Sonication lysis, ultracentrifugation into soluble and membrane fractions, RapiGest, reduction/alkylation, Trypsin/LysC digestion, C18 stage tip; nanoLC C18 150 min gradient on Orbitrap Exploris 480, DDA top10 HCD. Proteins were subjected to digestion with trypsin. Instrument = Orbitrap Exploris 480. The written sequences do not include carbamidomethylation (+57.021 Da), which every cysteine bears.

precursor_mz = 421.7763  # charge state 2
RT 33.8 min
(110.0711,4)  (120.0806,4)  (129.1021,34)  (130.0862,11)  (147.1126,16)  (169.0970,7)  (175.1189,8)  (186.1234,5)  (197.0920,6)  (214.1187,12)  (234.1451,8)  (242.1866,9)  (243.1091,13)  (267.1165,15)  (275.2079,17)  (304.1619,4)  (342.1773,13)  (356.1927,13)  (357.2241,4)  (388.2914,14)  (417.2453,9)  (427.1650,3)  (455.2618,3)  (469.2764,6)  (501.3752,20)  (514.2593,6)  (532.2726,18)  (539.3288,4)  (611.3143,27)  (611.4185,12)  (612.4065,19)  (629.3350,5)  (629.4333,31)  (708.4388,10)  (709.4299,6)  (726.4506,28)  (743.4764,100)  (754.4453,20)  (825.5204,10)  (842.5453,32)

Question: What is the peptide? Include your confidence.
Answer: VNQILKK, probability 99%

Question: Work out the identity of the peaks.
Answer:
  743.4764 y6
  129.1021 y1-H2O
  842.5453 precursor
  629.4333 y5
  726.4506 y6-NH3
  501.3752 y4
  612.4065 y5-NH3
  275.2079 y2
  147.1126 y1
  388.2914 y3
  356.1927 internal NQI
  342.1773 b3
  243.1091 internal NQ
  214.1187 b2
  130.0862 y1-NH3
  242.1866 internal LK
  197.0920 b2-NH3
  469.2764 internal NQIL
  186.1234 a2
  455.2618 b4

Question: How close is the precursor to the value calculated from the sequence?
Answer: Against the calculated m/z of 421.7765, the error is -0.6 ppm.

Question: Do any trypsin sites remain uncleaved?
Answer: 1 found, after K6.